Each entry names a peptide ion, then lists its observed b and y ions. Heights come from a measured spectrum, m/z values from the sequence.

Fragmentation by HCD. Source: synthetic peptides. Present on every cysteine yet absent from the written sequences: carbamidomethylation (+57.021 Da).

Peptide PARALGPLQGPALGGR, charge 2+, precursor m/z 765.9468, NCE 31
mass=169.097, height=13 [b_2]
mass=175.119, height=68 [y_1]
mass=232.140, height=23 [y_2]
mass=289.162, height=13 [y_3]
mass=325.198, height=61 [b_3]
mass=396.235, height=13 [b_4]
mass=402.246, height=6 [y_4]
mass=509.319, height=21 [b_5]
mass=565.327, height=38 [b_12^2]
mass=566.341, height=14 [b_6]
mass=570.336, height=29 [y_6]
mass=627.357, height=44 [y_7]
mass=681.902, height=31 [y_14^2]
mass=717.420, height=10 [y_15^2]
mass=755.416, height=11 [y_8]
mass=776.478, height=14 [b_8]
mass=904.536, height=36 [b_9]
mass=961.558, height=36 [b_10]
mass=965.553, height=46 [y_10]
mass=1022.574, height=100 [y_11]
mass=1129.648, height=10 [b_12]
mass=1135.658, height=55 [y_12]
mass=1206.695, height=84 [y_13]
mass=1242.732, height=9 [b_13]
mass=1356.775, height=24 [b_15]

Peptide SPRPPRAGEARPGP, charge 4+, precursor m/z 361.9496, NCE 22
mass=116.071, height=9 [y_1]
mass=171.100, height=1 [b_3^2]
mass=173.092, height=4 [y_2]
mass=185.092, height=1 [b_2]
mass=219.627, height=1 [b_4^2]
mass=249.145, height=1 [y_5^2]
mass=254.817, height=1 [b_7^3]
mass=270.145, height=11 [y_3]
mass=273.824, height=1 [b_8^3]
mass=316.839, height=1 [b_9^3]
mass=341.193, height=2 [b_3]
mass=346.204, height=1 [b_6^2]
mass=368.868, height=2 [y_11^3]
mass=392.551, height=51 [b_11^3]
mass=410.233, height=2 [b_8^2]
mass=420.902, height=9 [y_12^3]
mass=424.902, height=5 [b_12^3]
mass=426.246, height=3 [y_4]
mass=438.246, height=7 [b_4]
mass=443.909, height=90 [b_13^3]
mass=453.253, height=100 [y_13^3]
mass=455.746, height=1 [y_9^2]
mass=474.754, height=8 [b_9^2]
mass=497.283, height=4 [y_5]
mass=504.273, height=7 [y_10^2]
mass=510.273, height=1 [b_10^2]
mass=552.799, height=5 [y_11^2]
mass=588.323, height=1 [b_11^2]

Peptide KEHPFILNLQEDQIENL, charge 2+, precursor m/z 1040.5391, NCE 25
mass=132.102, height=2 [y_1]
mass=246.145, height=11 [y_2]
mass=375.187, height=11 [y_3]
mass=395.204, height=39 [b_3]
mass=488.271, height=7 [y_4]
mass=492.257, height=1 [b_4]
mass=610.843, height=1 [b_10^2]
mass=616.330, height=11 [y_5]
mass=639.325, height=9 [b_5]
mass=675.364, height=2 [b_11^2]
mass=731.357, height=4 [y_6]
mass=732.878, height=8 [b_12^2]
mass=752.409, height=24 [b_6]
mass=796.907, height=47 [b_13^2]
mass=853.449, height=87 [b_14^2]
mass=860.400, height=4 [y_7]
mass=865.493, height=20 [b_7]
mass=911.970, height=1 [y_15^2]
mass=917.970, height=100 [b_15^2]
mass=974.992, height=66 [b_16^2]
mass=979.536, height=9 [b_8]
mass=988.458, height=7 [y_8]
mass=1092.620, height=15 [b_9]
mass=1101.542, height=4 [y_9]
mass=1215.585, height=4 [y_10]
mass=1220.679, height=9 [b_10]
mass=1328.669, height=3 [y_11]
mass=1349.721, height=4 [b_11]
mass=1464.748, height=3 [b_12]

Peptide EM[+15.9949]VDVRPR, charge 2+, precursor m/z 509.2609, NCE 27
mass=175.119, height=5 [y_1]
mass=264.174, height=100 [y_4^2]
mass=272.172, height=13 [y_2]
mass=277.085, height=9 [b_2]
mass=321.688, height=2 [y_5^2]
mass=371.222, height=5 [y_6^2]
mass=376.154, height=2 [b_3]
mass=428.273, height=3 [y_3]
mass=444.740, height=20 [y_7^2]
mass=491.181, height=17 [b_4]
mass=527.341, height=60 [y_4]
mass=642.368, height=5 [y_5]
mass=741.437, height=7 [y_6]
mass=746.350, height=5 [b_6]
mass=843.403, height=2 [b_7]

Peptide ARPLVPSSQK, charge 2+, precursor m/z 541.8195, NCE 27
mass=147.113, height=27 [y_1]
mass=228.146, height=33 [b_2]
mass=275.171, height=8 [y_2]
mass=317.705, height=3 [b_6^2]
mass=361.221, height=4 [b_7^2]
mass=362.203, height=7 [y_3]
mass=428.250, height=7 [y_8^2]
mass=438.282, height=6 [b_4]
mass=449.235, height=2 [y_4]
mass=468.767, height=3 [b_9^2]
mass=506.301, height=2 [y_9^2]
mass=537.351, height=100 [b_5]
mass=546.288, height=65 [y_5]
mass=634.404, height=2 [b_6]
mass=645.357, height=4 [y_6]
mass=721.436, height=12 [b_7]
mass=808.468, height=19 [b_8]
mass=855.493, height=47 [y_8]
mass=936.526, height=33 [b_9]

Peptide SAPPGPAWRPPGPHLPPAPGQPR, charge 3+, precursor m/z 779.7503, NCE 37
mass=159.076, height=8 [b_2]
mass=175.119, height=14 [y_1]
mass=272.172, height=21 [y_2]
mass=277.656, height=5 [y_5^2]
mass=361.701, height=5 [y_7^2]
mass=410.227, height=40 [y_8^2]
mass=554.305, height=18 [y_5]
mass=625.342, height=17 [y_6]
mass=660.862, height=5 [y_13^2]
mass=709.389, height=12 [y_14^2]
mass=722.394, height=34 [y_7]
mass=819.447, height=100 [y_8]
mass=880.479, height=10 [y_16^2]
mass=932.531, height=9 [y_9]
mass=964.524, height=22 [y_18^2]
mass=993.034, height=25 [y_19^2]
mass=1033.540, height=5 [b_21^2]
mass=1041.561, height=76 [y_20^2]
mass=1090.087, height=7 [y_21^2]
mass=1166.643, height=5 [y_11]
mass=1417.770, height=15 [y_14]

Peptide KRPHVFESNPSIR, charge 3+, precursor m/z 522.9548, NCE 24
mass=175.119, height=21 [y_1]
mass=236.648, height=23 [y_4^2]
mass=260.161, height=22 [b_4^2]
mass=285.203, height=11 [b_2]
mass=309.695, height=100 [b_5^2]
mass=383.230, height=54 [b_6^2]
mass=447.751, height=65 [b_7^2]
mass=472.288, height=87 [y_4]
mass=475.241, height=28 [y_8^2]
mass=491.267, height=36 [b_8^2]
mass=519.315, height=39 [b_4]
mass=524.775, height=15 [y_9^2]
mass=548.288, height=63 [b_9^2]
mass=586.331, height=23 [y_5]
mass=618.383, height=25 [b_5]
mass=673.363, height=67 [y_6]
mass=719.881, height=12 [y_12^2]
mass=802.405, height=74 [y_7]
mass=949.474, height=62 [y_8]

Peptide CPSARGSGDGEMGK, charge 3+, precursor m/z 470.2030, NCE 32
mass=147.113, height=20 [y_1]
mass=204.134, height=38 [y_2]
mass=335.175, height=23 [y_3]
mass=521.239, height=23 [y_5]
mass=532.743, height=9 [y_11^2]
mass=537.717, height=6 [b_11^2]
mass=576.259, height=97 [y_12^2]
mass=624.786, height=100 [y_13^2]
mass=693.287, height=8 [y_7]

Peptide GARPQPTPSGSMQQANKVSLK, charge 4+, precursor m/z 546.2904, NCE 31
mass=129.066, height=2 [b_2]
mass=147.113, height=17 [y_1]
mass=191.614, height=1 [b_4^2]
mass=255.643, height=8 [b_5^2]
mass=260.197, height=30 [y_2]
mass=285.167, height=7 [b_3]
mass=304.169, height=7 [b_6^2]
mass=347.229, height=11 [y_3]
mass=354.693, height=33 [b_7^2]
mass=382.220, height=4 [b_4]
mass=446.297, height=4 [y_4]
mass=492.261, height=20 [y_14^3]
mass=508.298, height=1 [y_9^2]
mass=510.278, height=70 [b_5]
mass=518.762, height=1 [b_11^2]
mass=573.819, height=2 [y_10^2]
mass=574.392, height=2 [y_5]
mass=600.981, height=1 [y_17^3]
mass=617.335, height=4 [y_11^2]
mass=645.845, height=11 [y_12^2]
mass=648.312, height=1 [b_13^2]
mass=679.350, height=2 [b_20^3]
mass=685.365, height=3 [y_19^3]
mass=688.435, height=4 [y_6]
mass=689.361, height=22 [y_13^2]
mass=708.379, height=11 [b_7]
mass=737.888, height=100 [y_14^2]
mass=759.472, height=7 [y_7]
mass=788.412, height=3 [y_15^2]
mass=887.531, height=5 [y_8]
mass=918.463, height=1 [b_18^2]
mass=1015.589, height=3 [y_9]
mass=1018.521, height=1 [b_20^2]
mass=1146.630, height=2 [y_10]
mass=1233.662, height=1 [y_11]
mass=1290.683, height=1 [y_12]
mass=1377.715, height=1 [y_13]